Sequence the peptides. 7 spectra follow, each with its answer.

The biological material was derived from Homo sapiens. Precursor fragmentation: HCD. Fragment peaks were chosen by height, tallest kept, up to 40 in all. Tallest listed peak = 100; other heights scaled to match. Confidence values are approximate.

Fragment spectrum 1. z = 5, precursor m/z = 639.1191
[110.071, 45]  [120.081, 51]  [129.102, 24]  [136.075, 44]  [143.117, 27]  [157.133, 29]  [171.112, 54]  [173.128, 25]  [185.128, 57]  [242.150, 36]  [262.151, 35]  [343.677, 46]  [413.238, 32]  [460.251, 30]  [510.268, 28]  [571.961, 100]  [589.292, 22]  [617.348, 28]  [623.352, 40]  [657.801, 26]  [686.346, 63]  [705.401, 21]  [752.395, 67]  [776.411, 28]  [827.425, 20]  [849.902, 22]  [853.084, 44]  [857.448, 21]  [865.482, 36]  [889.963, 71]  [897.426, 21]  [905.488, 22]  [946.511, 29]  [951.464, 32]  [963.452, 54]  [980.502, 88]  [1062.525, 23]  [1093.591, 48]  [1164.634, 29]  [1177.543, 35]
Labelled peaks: imm. H = 110.071, imm. F = 120.081, imm. Y = 136.075, a2 = 143.117, b2 = 171.112, b3 = 242.150, y6 2+ = 343.677, y4 = 460.251, y5 = 589.292, y12 2+ = 657.801, y6 = 686.346, y16 2+ = 849.902, y24 3+ = 853.084, b17 2+ = 889.963, y9 = 963.452, y10 = 1062.525, y11 = 1177.543
Matches:
#1 LGAVFM(+15.99)PHGLGHFLGIDVHDVGGYPEGVER, probability 90%

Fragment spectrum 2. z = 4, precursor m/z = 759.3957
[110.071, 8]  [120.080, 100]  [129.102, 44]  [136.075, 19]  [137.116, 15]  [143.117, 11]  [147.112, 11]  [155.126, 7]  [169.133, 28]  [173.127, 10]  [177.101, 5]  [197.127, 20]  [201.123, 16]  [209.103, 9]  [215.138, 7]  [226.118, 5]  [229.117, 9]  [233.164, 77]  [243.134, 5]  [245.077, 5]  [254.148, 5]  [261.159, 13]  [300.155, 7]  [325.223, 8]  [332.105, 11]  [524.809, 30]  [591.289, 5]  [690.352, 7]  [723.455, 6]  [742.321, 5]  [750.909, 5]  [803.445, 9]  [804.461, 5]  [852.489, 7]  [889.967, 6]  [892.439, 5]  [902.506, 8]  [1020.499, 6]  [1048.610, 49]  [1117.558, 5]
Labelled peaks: imm. H = 110.071, imm. F = 120.080, y1-H2O = 129.102, imm. Y = 136.075, y1 = 147.112, internal PV-CO = 169.133, internal PV = 197.127, internal VE-CO = 201.123, internal EI-CO = 215.138, internal VE = 229.117, a2 = 233.164, internal EI = 243.134, internal DE = 245.077, b2 = 261.159, internal PVK = 325.223, internal SDE = 332.105, y9 2+ = 524.809, internal PVEHQ = 591.289, internal PVEHQV = 690.352, y6 = 723.455, y7 = 852.489, b22 3+ = 892.439, y9 = 1048.610
Matches:
#1 FIPVKPC(+57.02)FYQNFSDEIPVEHQVLVK isolated at M+1, probability 90%

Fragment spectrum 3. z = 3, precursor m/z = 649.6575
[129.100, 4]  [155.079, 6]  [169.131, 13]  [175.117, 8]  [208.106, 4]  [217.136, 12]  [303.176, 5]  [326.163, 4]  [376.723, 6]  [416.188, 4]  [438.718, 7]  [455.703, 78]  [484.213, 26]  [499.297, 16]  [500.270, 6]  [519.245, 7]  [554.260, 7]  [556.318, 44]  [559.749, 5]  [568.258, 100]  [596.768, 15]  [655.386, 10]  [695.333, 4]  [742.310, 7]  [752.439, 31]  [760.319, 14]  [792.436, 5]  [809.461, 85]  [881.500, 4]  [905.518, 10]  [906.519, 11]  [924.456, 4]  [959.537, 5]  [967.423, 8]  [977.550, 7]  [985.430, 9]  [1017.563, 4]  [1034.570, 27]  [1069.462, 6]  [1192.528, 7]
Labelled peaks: y1 = 175.117, y3 = 303.176, y8 2+ = 376.723, y5 = 499.297, y6 = 556.318, y7 = 655.386, y8 = 752.439, y9-NH3 = 792.436, y9 = 809.461
Matches:
#1 (+42.01)-GDRGETGPAGPTGPVGPVGAR, probability 90%

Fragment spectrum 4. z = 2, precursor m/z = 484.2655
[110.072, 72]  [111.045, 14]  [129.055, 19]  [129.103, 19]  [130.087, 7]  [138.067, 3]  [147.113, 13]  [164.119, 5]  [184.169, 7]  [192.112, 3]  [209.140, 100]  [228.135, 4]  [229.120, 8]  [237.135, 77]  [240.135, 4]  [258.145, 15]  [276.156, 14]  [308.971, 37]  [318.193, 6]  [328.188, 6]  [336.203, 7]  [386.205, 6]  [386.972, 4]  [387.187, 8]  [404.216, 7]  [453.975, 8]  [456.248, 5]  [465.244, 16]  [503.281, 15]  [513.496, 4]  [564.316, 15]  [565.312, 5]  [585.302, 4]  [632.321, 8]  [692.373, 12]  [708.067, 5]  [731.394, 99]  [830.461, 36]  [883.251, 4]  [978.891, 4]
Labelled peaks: imm. H = 110.072, y1-H2O = 129.103, y1-NH3 = 130.087, y1 = 147.113, a2 = 209.140, internal VQ = 228.135, internal VE = 229.120, b2 = 237.135, y2-H2O = 258.145, y2 = 276.156, b3-H2O = 318.193, internal VVE = 328.188, b3 = 336.203, y3-H2O = 386.205, y3-NH3 = 387.187, y3 = 404.216, internal VEVQ = 456.248, b4 = 465.244, y4 = 503.281, b5 = 564.316, y5 = 632.321, b6 = 692.373, y6 = 731.394, y7 = 830.461
Matches:
#1 HVVEVQEK, probability 99%

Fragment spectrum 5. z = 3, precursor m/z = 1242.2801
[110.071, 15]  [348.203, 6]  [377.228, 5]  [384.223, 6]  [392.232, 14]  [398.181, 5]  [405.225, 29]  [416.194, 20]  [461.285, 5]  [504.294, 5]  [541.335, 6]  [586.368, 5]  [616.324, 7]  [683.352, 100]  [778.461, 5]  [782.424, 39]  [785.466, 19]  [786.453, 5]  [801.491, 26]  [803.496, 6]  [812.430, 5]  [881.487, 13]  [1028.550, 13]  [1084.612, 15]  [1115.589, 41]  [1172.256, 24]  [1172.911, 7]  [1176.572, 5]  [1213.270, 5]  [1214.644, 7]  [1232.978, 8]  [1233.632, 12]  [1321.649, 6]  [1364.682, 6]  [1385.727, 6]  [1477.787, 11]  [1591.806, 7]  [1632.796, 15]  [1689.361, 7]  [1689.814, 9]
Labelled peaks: imm. H = 110.071, internal IHP = 348.203, y3-H2O = 398.181, internal PGIH = 405.225, y3 = 416.194, b5 = 541.335, y6 = 683.352, y7 = 782.424, b7 = 801.491, y8 = 881.487, y9 = 1028.550, y10 = 1115.589, y11 = 1214.644, b11 = 1233.632, b12 = 1364.682, y13 = 1385.727, b13 = 1477.787, b14 = 1591.806
Matches:
#1 KLGIEFISEDTMLNGPSGSTDFGNVSFVVPGIHPY, probability 90%

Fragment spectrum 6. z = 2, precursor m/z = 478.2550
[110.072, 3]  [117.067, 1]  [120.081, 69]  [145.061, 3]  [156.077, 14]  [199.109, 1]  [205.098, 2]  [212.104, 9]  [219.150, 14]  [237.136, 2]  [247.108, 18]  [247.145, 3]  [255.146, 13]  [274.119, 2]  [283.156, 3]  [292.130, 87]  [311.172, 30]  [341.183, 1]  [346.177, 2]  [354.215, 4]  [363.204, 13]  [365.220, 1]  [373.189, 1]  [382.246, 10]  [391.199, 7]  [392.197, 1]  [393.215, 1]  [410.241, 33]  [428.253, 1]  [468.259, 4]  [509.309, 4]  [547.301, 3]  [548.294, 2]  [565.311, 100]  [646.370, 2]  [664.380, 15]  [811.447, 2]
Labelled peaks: imm. H = 110.072, a2 = 117.067, imm. F = 120.081, b2 = 145.061, y1 = 156.077, internal GF = 205.098, internal PN = 212.104, internal FV-CO = 219.150, y2-H2O = 237.136, internal FV = 247.145, y2 = 255.146, b3-H2O = 274.119, y5 2+ = 283.156, b3 = 292.130, internal VPN = 311.172, y3 = 354.215, a4 = 363.204, b4-H2O = 373.189, b4 = 391.199, internal VPNV = 410.241, y4 = 468.259, y5 = 565.311, y6 = 664.380, y7 = 811.447
Matches:
#1 SGFVPNVVH, probability 99%

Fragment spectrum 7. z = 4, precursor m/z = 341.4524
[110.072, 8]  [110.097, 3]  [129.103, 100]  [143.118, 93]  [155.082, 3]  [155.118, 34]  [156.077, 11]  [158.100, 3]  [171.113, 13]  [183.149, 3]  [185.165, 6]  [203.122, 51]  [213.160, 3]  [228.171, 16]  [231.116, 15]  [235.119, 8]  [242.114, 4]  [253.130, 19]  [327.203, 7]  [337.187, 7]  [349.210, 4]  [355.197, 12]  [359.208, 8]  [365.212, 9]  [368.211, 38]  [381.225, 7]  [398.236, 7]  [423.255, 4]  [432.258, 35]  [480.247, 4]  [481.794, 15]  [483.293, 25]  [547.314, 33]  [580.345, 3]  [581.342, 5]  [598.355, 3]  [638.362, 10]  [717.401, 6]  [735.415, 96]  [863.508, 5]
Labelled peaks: imm. H = 110.072, a2 = 143.118, internal PG = 155.082, y1 = 156.077, b2 = 171.113, internal LV-CO = 185.165, internal VM-CO = 203.122, internal LV = 213.160, internal VK = 228.171, internal VM = 231.116, y2-H2O = 235.119, internal PGS = 242.114, y2 = 253.130, internal PGSI = 355.197, y7-H2O 2+ = 359.208, y10 3+ = 365.212, y7 2+ = 368.211, y3 = 381.225, y11 3+ = 398.236, y8-H2O 2+ = 423.255, y8 2+ = 432.258, y9 2+ = 481.794, internal PGSIK = 483.293, y10 2+ = 547.314, internal PGSIKP = 580.345, y5 = 581.342, y6 = 638.362, y7-H2O = 717.401, y7 = 735.415, y8 = 863.508
Matches:
#1 GLVMVKPGSIKPH, probability 99%